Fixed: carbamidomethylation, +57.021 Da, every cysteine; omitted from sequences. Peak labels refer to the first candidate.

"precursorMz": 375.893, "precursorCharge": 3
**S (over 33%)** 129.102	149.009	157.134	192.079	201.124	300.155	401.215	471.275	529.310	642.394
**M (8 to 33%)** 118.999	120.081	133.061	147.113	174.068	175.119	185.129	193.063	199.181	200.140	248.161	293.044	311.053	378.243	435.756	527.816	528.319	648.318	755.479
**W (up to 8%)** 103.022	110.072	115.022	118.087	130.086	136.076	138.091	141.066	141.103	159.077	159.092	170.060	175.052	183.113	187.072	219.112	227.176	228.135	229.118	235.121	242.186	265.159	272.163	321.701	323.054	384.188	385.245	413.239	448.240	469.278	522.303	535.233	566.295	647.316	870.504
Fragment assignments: {"157.134": "a_2+", "159.077": "internal-AD-CO", "175.119": "y_1+", "185.129": "b_2+", "187.072": "internal-AD", "199.181": "internal-II-CO", "201.124": "internal-DI-CO", "227.176": "internal-II", "229.118": "internal-DI", "242.186": "internal-IK", "265.159": "y_4++", "300.155": "internal-LAD", "321.701": "y_5++", "378.243": "y_6++", "384.188": "y_3-NH3+", "401.215": "y_3+", "413.239": "internal-LADI", "435.756": "y_7++", "471.275": "y_8++", "527.816": "y_9++", "528.319": "y_9++ M+1", "529.310": "y_4+", "642.394": "y_5+", "755.479": "y_6+", "870.504": "y_7+"}
Putative peptide: ALADIIKPER (confidence 99%)
Formula: C50H88N14O15
Theoretical neutral mass: 1124.6554 Da
Share of listed intensity explained: 52%
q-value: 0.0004
Protein: Ribosome-binding ATPase YchF (ychF, A0AAW9D340)
Organism: Burkholderia thailandensis

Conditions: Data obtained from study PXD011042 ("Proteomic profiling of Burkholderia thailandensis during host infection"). Species in the dataset: Homo sapiens and Burkholderia thailandensis. Experimental condition: extract: total lysate (input); fraction: gel band 10. Enzyme used for proteolysis: trypsin. Mass spectrometer used: Q Exactive.